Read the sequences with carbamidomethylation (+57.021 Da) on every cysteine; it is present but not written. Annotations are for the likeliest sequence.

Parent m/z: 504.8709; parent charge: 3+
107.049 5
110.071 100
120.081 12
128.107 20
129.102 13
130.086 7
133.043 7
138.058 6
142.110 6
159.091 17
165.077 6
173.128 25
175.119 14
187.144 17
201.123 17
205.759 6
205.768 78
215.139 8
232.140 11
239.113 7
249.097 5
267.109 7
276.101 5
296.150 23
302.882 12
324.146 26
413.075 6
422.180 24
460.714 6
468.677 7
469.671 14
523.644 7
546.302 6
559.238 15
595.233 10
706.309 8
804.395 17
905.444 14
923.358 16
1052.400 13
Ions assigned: 175.119 is y_1, 422.180 is y_3, 559.238 is y_4, 706.309 is y_5, 923.358 is y_7, 1052.400 is y_8, 595.233 is y_9 2+, 324.146 is b_2, 468.677 is b_7-H2O 2+, 296.150 is a_2, 239.113 is internal-HE-CO, 249.097 is internal-HE-H2O, 267.109 is internal-HE, 110.071 is imm H, 120.081 is imm F, 133.043 is imm C(cam), 159.091 is imm W
Proposed peptide: HWHEGCFHCSR
ID confidence: secure, 99%
PTMs: only the fixed ones
Calculated monoisotopic mass: 1511.5935 Da
Share of listed intensity explained: 50%
Bonds covered: 7 of 10
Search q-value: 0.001
Measured neutral mass: 1511.591 Da
Order not fixed by the main ion series: H1-W2, G5-C6, C9-S10

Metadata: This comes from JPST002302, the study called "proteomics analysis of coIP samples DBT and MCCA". The sample is from Mus musculus. The protease here was trypsin. Precursors were fragmented using HCD; instrument: Q Exactive.